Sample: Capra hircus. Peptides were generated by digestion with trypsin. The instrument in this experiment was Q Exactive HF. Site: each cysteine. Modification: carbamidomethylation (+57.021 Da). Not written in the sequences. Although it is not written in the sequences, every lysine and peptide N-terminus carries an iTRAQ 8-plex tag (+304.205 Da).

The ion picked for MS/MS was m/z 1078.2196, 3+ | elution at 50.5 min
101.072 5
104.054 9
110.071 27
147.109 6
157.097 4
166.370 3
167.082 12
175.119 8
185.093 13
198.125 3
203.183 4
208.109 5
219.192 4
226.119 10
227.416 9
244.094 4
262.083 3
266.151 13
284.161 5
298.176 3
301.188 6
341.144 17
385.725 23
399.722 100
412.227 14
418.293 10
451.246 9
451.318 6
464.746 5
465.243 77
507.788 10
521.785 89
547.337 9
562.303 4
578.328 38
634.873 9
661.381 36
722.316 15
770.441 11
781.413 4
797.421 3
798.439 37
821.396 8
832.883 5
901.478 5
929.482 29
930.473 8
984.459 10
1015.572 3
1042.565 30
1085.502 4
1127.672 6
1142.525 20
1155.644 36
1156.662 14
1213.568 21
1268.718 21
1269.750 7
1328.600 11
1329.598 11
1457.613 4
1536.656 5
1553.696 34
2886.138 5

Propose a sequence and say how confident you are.
LENHMLLLPSVQPQDAGTYVCTATNR (confident, 99%)

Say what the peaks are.
101.072 is Q immonium; 104.054 is M immonium; 110.071 is H immonium; 157.097 is int(PS-28); 167.082 is int(PS-18); 175.119 is y1; 185.093 is int(PS); 198.125 is int(QP-28); 226.119 is int(QP); 244.094 is int(EN); 262.083 is int(CT); 266.151 is int(PSV-18); 284.161 is int(PSV); 298.176 is int(LPS); 341.144 is int(PQD); 399.722 is b4^2; 418.293 is b1; 465.243 is b5^2; 521.785 is b6^2; 547.337 is b2; 562.303 is y5; 578.328 is b7^2; 634.873 is b8^2; 661.381 is b3; 722.316 is y6; 770.441 is a4; 781.413 is b4-17; 798.439 is b4; 821.396 is y7; 929.482 is b5; 984.459 is y8; 1042.565 is b6; 1085.502 is y9; 1142.525 is y10; 1155.644 is b7; 1213.568 is y11; 1268.718 is b8; 1328.600 is y12; 1329.598 is y12+i; 1536.656 is y14-17; 1553.696 is y14

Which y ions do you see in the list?
y1, y5, y6, y7, y8, y9, y10, y11, y12 and y14.

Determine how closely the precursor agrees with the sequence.
Against the calculated m/z of 1078.2181, the error is +1.4 ppm.